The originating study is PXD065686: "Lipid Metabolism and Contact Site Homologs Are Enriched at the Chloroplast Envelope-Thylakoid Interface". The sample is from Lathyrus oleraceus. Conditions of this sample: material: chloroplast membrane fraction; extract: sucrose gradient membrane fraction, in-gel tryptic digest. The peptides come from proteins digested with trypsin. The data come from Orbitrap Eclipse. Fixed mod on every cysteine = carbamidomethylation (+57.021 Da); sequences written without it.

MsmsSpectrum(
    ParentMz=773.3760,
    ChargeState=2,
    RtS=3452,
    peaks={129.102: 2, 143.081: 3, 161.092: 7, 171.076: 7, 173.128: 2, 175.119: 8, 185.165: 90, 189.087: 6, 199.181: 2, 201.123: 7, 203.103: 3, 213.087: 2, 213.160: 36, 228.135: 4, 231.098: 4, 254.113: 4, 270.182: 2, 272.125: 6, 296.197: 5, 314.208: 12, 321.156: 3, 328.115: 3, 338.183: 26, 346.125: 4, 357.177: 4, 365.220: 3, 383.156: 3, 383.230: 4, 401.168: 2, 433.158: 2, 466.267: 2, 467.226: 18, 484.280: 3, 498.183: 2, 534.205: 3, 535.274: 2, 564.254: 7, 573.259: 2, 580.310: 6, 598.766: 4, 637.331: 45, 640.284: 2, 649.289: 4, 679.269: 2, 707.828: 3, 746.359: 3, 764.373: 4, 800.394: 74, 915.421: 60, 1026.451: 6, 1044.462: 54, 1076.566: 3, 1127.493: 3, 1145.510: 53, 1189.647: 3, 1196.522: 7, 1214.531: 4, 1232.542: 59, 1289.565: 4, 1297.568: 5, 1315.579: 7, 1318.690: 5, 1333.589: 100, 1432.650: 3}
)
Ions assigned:
- 175.12: y1
- 338.18: y2
- 467.23: y3
- 580.31: y4
- 637.33: y5
- 800.39: y6
- 915.42: y7
- 1044.46: y8
- 1145.51: y9
- 573.26: y9^2
- 1232.54: y10
- 1333.59: y11
- 1432.65: y12
- 213.16: b2
- 314.21: b3
- 746.36: b7
- 321.16: y2-17
- 1026.45: y8-18
- 1127.49: y9-18
- 564.25: y9-18^2
- 1214.53: y10-18
- 1315.58: y11-18
- 707.83: y12-18^2
- 296.20: b3-18
- 383.23: b4-18
- 484.28: b5-18
- 185.17: a2
- 764.37: precursor-18^2
- 161.09: TS-28 internal
- 171.08: TS-18 internal
- 173.13: VT-28 internal
- 189.09: TS internal
- 201.12: VT internal
- 203.10: TE-28 internal
- 213.09: TE-18 internal
- 231.10: TE internal
- 328.12: TED-18 internal
- 346.13: TED internal
- 433.16: STED internal
Ranked matches: {"LVTSTEDYGIEYR": "99%"}
Molecular formula: C68H104N16O25
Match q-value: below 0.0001